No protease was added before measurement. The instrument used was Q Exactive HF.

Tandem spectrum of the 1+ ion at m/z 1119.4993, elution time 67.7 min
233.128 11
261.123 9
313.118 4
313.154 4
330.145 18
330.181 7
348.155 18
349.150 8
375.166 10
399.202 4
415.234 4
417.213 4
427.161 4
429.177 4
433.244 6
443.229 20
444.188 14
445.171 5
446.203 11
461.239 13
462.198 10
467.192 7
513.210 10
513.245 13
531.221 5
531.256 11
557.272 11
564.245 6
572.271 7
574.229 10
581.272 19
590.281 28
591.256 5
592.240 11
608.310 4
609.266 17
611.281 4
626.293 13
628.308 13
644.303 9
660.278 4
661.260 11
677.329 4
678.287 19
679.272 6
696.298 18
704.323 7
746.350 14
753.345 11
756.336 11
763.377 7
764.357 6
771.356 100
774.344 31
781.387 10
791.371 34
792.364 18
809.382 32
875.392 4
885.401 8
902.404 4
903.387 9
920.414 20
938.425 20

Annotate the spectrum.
[(771.356, "y6"), (885.401, "y7 +N"), (349.150, "b3 +FSN"), (446.203, "b4 +P"), (609.266, "b5 +Y"), (696.298, "b6 +S"), (809.382, "b7 +I"), (938.425, "b8 +E"), (753.345, "y6-H2O"), (429.177, "b4-NH3"), (591.256, "b5-H2O"), (592.240, "b5-NH3"), (678.287, "b6-H2O"), (679.272, "b6-NH3"), (791.371, "b7-H2O"), (920.414, "b8-H2O"), (581.272, "a5"), (781.387, "a7"), (233.128, "internal PY-CO"), (261.123, "internal PY"), (330.145, "internal PYS-H2O"), (348.155, "internal PYS"), (375.166, "internal NPY"), (461.239, "internal PYSI"), (462.198, "internal SNPY"), (590.281, "internal PYSIE")]

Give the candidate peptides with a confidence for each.
1. FSNPYSIEY (99%)

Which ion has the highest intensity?
The peak at m/z 771.356 is assigned to y6, which represents the last 6 residues (PYSIEY), charge 1+.

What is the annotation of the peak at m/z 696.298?
m/z 696.298, ion b6, the first 6 residues (FSNPYS), charge 1+.

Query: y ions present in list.
y6 and y7.